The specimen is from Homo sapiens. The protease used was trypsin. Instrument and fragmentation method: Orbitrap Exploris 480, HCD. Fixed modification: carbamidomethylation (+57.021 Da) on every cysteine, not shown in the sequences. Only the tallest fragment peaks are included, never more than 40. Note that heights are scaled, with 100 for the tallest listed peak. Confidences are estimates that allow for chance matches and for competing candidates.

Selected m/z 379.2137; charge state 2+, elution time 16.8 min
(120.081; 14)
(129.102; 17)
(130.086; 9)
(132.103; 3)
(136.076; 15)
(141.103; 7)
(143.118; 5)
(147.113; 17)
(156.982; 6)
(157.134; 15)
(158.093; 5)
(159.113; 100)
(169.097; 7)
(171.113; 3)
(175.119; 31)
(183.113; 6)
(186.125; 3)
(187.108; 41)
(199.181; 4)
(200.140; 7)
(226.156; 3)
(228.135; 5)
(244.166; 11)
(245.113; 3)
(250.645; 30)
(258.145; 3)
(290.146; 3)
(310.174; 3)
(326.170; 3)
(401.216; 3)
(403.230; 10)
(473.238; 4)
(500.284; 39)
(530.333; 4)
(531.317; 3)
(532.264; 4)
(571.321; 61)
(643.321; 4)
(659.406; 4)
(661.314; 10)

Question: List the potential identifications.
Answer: SVAPLDR [98%]

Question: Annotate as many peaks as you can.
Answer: 143.118: int(VA-CO) | 158.093: y1-NH3 | 159.113: a2 | 169.097: b2-H2O | 171.113: int(VA) | 175.119: y1 | 187.108: b2 | 250.645: y4(2+) | 258.145: b3 | 290.146: y2 | 326.170: int(PLD) | 403.230: y3 | 500.284: y4 | 571.321: y5

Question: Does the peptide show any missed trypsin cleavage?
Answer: No site was missed.

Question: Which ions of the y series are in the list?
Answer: y1, y2, y3, y4 and y5.

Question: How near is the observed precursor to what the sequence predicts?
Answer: The error is -0.2 ppm relative to the theoretical m/z of 379.2138.

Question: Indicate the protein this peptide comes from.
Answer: Cadherin-17 (CDH17, Q12864), residues 621 to 627.